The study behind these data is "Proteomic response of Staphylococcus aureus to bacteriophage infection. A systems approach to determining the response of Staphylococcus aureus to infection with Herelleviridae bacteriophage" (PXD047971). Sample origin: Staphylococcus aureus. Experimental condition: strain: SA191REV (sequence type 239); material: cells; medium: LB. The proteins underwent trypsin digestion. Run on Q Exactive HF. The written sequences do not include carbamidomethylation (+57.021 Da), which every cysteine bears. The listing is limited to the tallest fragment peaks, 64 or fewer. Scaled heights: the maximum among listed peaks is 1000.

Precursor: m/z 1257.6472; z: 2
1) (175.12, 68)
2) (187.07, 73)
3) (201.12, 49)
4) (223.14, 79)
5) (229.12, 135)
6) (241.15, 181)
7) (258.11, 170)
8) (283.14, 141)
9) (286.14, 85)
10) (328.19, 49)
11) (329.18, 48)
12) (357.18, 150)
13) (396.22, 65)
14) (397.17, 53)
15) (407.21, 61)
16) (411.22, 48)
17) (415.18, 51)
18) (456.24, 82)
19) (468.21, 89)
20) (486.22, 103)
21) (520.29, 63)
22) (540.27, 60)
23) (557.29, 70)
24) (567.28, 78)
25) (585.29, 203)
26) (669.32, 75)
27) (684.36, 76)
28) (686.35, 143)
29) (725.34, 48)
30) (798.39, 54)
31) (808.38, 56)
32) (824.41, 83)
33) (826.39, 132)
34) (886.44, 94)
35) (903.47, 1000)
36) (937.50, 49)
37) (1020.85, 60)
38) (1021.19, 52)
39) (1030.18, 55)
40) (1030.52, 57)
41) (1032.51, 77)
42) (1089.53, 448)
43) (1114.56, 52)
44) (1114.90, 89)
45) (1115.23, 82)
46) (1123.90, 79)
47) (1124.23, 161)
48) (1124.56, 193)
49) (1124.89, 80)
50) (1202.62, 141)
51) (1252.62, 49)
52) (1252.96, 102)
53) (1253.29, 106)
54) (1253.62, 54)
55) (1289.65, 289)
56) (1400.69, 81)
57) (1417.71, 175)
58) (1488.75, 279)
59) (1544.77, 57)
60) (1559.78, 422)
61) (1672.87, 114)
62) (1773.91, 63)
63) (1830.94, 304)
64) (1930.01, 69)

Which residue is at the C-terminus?
R, that is, arginine.

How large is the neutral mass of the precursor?
That works out to 2513.280 Da: (m/z − 1.00728) × 2.

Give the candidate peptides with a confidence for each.
VEVGEAVGTIAAQSIGEPGTQLTMR (99%)

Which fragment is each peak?
175.12 (y1), 187.07 (int(GE)), 201.12 (a2), 229.12 (b2), 258.11 (int(GEA)), 286.14 (int(EVG)), 328.19 (b3), 329.18 (int(QSI)), 357.18 (int(VGEA)), 407.21 (y3), 415.18 (int(EVGE)), 520.29 (y4), 557.29 (a6), 567.28 (b6-H2O), 585.29 (b6), 684.36 (b7), 824.41 (b9-H2O), 886.44 (y8-NH3), 903.47 (y8), 937.50 (b10-H2O), 1032.51 (y9), 1089.53 (y10), 1202.62 (y11), 1289.65 (y12), 1400.69 (y13-NH3), 1417.71 (y13), 1488.75 (y14), 1559.78 (y15), 1672.87 (y16), 1773.91 (y17), 1830.94 (y18), 1930.01 (y19)

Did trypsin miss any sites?
None were missed.

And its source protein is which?
DNA-directed RNA polymerase subunit beta' (rpoC, P0C1T4), residues 917 to 941 (other genes whose proteins hold it: 3).

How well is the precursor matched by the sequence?
Expected m/z 1257.6471; deviation +0.1 ppm.